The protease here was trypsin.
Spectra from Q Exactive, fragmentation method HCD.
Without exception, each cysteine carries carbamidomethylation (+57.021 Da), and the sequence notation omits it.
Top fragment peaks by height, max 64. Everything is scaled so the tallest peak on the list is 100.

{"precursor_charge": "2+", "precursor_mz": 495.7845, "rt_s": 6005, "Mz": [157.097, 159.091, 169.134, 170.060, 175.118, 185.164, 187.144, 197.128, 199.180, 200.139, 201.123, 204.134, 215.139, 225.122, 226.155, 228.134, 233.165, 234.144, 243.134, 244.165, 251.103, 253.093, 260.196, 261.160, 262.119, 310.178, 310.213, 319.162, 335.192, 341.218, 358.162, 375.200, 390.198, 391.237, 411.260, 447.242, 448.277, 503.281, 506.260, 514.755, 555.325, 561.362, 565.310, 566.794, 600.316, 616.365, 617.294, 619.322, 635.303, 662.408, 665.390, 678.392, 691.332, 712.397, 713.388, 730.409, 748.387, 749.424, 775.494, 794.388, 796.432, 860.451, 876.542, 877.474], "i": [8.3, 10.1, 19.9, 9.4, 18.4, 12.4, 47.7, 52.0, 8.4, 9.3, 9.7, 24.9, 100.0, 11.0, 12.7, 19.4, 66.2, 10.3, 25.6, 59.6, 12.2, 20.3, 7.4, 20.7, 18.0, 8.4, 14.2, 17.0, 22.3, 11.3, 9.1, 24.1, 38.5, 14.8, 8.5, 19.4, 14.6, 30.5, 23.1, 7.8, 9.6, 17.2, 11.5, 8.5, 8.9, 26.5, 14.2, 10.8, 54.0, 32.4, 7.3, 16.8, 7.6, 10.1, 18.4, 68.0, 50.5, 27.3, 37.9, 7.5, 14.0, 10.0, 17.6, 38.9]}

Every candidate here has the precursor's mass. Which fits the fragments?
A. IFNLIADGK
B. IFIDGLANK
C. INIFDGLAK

It's A: IFNLIADGK. Matched b and y ion counts: 9 for A, 3 for B and 4 for C.

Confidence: secure, 99%
Assigned peaks: {"204.134": "y2", "233.165": "a2", "261.160": "b2", "319.162": "y3", "341.218": "int. NLI", "375.200": "b3", "390.198": "y4", "503.281": "y5", "616.365": "y6", "712.397": "y7-H2O", "713.388": "y7-NH3", "730.409": "y7", "860.451": "y8-NH3", "877.474": "y8"}